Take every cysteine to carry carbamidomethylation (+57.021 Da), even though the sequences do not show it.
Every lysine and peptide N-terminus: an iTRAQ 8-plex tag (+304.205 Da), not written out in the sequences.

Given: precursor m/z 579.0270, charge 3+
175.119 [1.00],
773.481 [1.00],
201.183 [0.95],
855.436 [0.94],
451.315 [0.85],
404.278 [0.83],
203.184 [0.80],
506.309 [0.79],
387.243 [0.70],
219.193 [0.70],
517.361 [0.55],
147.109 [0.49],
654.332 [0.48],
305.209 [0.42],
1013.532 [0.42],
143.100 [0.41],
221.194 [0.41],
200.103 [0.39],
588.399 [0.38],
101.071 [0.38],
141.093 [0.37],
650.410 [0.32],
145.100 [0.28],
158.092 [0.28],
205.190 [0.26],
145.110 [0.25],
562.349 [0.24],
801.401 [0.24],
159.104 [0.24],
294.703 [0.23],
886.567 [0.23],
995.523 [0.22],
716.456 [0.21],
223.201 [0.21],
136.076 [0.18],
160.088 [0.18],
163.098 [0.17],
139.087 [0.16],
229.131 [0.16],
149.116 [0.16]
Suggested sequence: VLAQGLAQAGAK, firm
Mods: only the fixed ones
Precursor error: -1.2 ppm
Intensity explained: 33%
Neutral mass: 1734.059 Da
Peaks accounted for: 101.071 is immonium Q, 200.103 is internal-AGA, 305.209 is intact tag, 404.278 is b1, 451.315 is y1, 517.361 is b2, 562.349 is y3-NH3, 588.399 is b3, 650.410 is y4, 716.456 is b4, 773.481 is b5, 886.567 is b6

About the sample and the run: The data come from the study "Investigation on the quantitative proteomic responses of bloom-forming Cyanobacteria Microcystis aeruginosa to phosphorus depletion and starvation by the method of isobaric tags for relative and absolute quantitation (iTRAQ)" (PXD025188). The analysed material came from Microcystis aeruginosa. The sample: strain: FACHB-905; material: cells; medium: BG-11 with varied phosphorus; time: 7 days; mixed conditions: phosphorus 5.4 mg/L (2 replicates), 0.054 mg/L (3 replicates), 0 mg/L (3 replicates); fraction: SCX fraction 6. The enzyme used for digestion was trypsin. MS/MS on Q Exactive HF, fragmentation by HCD.